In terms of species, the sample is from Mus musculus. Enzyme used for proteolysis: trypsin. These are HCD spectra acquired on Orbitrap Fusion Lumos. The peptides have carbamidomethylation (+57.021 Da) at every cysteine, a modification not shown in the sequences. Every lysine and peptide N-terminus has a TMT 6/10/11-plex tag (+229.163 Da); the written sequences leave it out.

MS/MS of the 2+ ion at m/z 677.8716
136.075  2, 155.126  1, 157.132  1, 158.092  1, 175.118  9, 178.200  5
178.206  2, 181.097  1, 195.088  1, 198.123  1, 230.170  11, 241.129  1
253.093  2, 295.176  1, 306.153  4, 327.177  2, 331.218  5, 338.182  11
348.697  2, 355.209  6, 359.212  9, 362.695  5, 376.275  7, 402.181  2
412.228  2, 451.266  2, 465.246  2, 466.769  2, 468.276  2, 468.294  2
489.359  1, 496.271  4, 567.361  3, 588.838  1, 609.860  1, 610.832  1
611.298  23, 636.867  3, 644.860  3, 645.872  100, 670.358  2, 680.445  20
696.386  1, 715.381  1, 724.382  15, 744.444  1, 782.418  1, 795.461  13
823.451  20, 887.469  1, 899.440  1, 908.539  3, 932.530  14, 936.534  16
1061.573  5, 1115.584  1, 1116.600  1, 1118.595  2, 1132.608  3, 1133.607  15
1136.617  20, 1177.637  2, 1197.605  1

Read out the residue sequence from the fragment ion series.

The 2+ precursor ion, m/z 677.8716, has neutral mass 1353.729 Da.

b series (read from the N-terminus; start 1.007, a proton):
b1 359.212: +358.205 = E with the terminal +229.16
b2 496.271: +137.059 = H
b3 611.298: +115.027 = D
b4 724.382: +113.084 = L/I
b5 823.451: +99.069 = V
b6 936.534: +113.083 = L/I
Beyond the last b ion, up to the whole peptide (MH+, less water): 400.19 = residues left unassigned

Result: EHDLVL[400.19], incomplete where a mass is shown. L = Leu or Ile.

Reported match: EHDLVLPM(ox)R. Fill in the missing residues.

400.19 = PM(ox)R (calculated 400.189)
The peptide's calculated mass is 1353.728 Da.

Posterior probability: 99%
Fragment ions:
y_1-NH3: 158.092
y_1: 175.118
tag ion: 230.170
a_1: 331.218
y_3-CH4SO: 355.209
b_1: 359.212
b_4 2+: 362.695
y_3-NH3: 402.181
b_5 2+: 412.228
internal HDLV: 465.246
a_2: 468.276
y_4-CH4SO: 468.294
b_2: 496.271
y_5-CH4SO: 567.361
b_3: 611.298
precursor-CH4SO 2+: 645.872
y_6-CH4SO: 680.445
a_4: 696.386
b_4: 724.382
y_6: 744.444
a_5: 795.461
b_5: 823.451
a_6: 908.539
y_8-CH4SO: 932.530
b_6: 936.534